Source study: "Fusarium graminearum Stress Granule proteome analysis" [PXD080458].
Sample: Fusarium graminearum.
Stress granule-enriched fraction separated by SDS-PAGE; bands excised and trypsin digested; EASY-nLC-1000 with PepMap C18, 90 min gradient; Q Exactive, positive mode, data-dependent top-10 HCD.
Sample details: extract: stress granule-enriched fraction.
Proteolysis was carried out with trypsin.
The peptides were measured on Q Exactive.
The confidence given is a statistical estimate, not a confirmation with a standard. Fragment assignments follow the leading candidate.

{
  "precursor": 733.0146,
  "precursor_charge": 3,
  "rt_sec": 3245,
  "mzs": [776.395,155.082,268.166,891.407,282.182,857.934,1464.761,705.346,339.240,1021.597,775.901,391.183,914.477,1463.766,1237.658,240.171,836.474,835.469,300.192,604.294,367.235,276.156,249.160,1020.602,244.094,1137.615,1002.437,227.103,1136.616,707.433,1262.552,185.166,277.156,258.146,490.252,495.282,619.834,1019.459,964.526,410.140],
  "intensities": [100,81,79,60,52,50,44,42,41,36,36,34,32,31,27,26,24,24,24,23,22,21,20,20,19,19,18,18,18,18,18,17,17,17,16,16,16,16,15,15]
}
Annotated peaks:
276.16	y2+ +EK
391.18	y3+ +D
490.25	y4+ +V
604.29	y5+ +N
705.35	y6+ +T
891.41	y8+ +DA
1019.46	y9+ +Q
1262.55	y11+ +DQ
300.19	b3+ +VSL
258.15	y2-H2O+
1002.44	y9-NH3+
282.18	b3-H2O+
410.14	YDM internal
Best candidate: VSLLYDMIDQQDATNVDEK (prob. 99%)
Error: -1.7 ppm
Bond coverage: 9 of 18
Protein: Thioredoxin domain-containing protein (FUG_LOCUS343290, A0A4E9EDH4)
Order not fixed by the main ion series: V1-L3, L4-I8, D9-Q10, D12-A13, E18-K19